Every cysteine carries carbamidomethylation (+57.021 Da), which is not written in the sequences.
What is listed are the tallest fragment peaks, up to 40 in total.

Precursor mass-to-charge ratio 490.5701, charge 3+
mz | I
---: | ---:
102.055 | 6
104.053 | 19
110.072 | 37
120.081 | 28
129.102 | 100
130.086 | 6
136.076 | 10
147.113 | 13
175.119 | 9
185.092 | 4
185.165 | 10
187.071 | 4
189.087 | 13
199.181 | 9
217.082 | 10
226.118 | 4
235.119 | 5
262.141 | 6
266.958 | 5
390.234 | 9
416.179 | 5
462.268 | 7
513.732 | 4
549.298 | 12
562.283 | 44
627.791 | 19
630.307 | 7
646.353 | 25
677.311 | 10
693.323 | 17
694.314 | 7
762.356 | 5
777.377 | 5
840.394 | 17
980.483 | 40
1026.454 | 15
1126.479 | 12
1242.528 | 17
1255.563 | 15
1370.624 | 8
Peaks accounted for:
y1-H2O	129.10
y5	562.28
F immonium	120.08
M immonium	104.05
y6	693.32
y11	1242.53
y7	840.39
y9	1026.45
y1	147.11
y3	390.23
y12	1370.62
b6	630.31
y2	262.14
E immonium	102.06
y1-NH3	130.09
b7	777.38
GDKD internal	416.18
y9²⁺	513.73
Best candidate: VKSEGEFMGDKDK [almost certain, 99%]
Mass error: +1.1 ppm
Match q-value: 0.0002
From protein: 60S ribosomal protein L6, putative (Tb10.26.0560, Q389K1)
Protein's organism: Trypanosoma brucei
Observed mass: 1468.688 Da
Order not shown by the fragments: S3-E4, G5-E6, G9-D10

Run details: Organism: Trypanosoma brucei. The sample: material: cells; time: bloodstream form. Digestion protease: trypsin. Spectrometer: Q Exactive. The software merged each recognised isotope cluster into one peak at charge 1.